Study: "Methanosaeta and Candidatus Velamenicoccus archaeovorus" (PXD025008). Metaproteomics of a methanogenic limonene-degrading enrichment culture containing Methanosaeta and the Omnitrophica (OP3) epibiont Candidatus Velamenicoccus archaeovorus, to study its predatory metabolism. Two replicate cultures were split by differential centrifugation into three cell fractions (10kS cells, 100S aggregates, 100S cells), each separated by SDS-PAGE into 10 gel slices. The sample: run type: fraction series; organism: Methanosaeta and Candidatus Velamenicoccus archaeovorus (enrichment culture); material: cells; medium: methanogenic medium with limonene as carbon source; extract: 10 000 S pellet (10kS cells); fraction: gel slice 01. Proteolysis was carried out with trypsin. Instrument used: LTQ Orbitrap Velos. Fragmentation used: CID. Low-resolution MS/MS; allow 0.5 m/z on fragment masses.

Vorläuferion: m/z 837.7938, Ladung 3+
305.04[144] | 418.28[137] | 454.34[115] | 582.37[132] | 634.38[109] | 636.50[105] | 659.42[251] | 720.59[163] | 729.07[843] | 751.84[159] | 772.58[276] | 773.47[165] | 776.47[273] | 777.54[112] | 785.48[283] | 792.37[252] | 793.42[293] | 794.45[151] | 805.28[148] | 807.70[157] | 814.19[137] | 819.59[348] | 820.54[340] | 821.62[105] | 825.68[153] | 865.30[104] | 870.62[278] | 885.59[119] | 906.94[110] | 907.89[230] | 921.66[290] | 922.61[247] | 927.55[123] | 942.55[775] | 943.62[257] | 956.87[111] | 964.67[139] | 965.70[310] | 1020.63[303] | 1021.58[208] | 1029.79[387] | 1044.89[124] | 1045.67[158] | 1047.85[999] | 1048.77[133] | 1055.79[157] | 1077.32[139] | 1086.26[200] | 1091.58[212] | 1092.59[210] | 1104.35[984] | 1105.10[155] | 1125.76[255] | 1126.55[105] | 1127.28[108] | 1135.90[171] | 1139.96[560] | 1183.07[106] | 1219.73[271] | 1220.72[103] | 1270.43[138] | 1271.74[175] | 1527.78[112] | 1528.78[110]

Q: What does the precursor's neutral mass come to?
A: 2510.360 Da, which is the difference m/z − 1.00728 multiplied by 3.

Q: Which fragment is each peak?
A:
305.04  y3
418.28  y4
659.42  y6
772.58  y7
885.59  y8
942.55  y9
1055.79  y10
807.70  y15++
965.70  y18++
1029.79  y19++
1086.26  y20++
1135.90  y21++
454.34  b5
582.37  b6
1271.74  b12
636.50  b12++
729.07  b14++
785.48  b15++
814.19  b16++
870.62  b17++
1047.85  b20++
1104.35  b21++
1139.96  b22++
1183.07  b23++
1020.63  y19-H2O++
776.47  b15-H2O++
773.47  y7 iso1
943.62  y9 iso1

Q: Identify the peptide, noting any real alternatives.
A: AAVVIQSTQDEENALGILQLIASK
ID confidence: high, 99%

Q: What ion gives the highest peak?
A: The peak at m/z 1047.85 is assigned to b20++, which represents the first 20 residues (AAVVIQSTQDEENALGILQL), charge 2+.